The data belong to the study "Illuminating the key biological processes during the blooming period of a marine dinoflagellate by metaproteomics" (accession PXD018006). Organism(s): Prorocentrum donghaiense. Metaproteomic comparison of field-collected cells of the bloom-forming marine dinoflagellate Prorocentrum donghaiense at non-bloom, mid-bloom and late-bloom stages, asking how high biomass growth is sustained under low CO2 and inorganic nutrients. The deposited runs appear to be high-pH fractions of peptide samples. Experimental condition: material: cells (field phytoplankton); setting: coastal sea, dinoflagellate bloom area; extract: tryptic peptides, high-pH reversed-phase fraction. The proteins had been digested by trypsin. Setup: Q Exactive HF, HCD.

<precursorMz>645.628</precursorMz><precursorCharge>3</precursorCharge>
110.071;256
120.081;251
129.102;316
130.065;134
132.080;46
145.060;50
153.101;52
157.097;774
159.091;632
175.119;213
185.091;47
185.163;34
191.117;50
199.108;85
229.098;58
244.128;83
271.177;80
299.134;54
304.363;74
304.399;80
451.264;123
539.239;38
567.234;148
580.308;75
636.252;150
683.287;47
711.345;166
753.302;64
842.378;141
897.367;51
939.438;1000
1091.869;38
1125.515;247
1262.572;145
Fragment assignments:
- immonium H, 110.071
- a2, 129.102
- int(GS), 145.060
- b2, 157.097
- immonium W, 159.091
- y1, 175.119
- int(SP), 185.091
- int(PM), 229.098
- b3, 244.128
- y2-NH3, 271.177
- int(PSN), 299.134
- y3, 451.264
- int(PSNMH), 567.234
- y4, 580.308
- y5, 711.345
- y6, 842.378
- y7, 939.438
- y8, 1125.515
- y9, 1262.572
Leading candidate: VGSPSNMHWPMMEYLR (prob. 99%)
Modified residues: none
Elemental formula: C85H127N23O23S3
Matched intensity: 79%
Cleavages seen: 10 of 15
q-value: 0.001
Neutral mass: 1933.862 Da
Order taken from the database: V1-G2, P4-M7, Y14-L15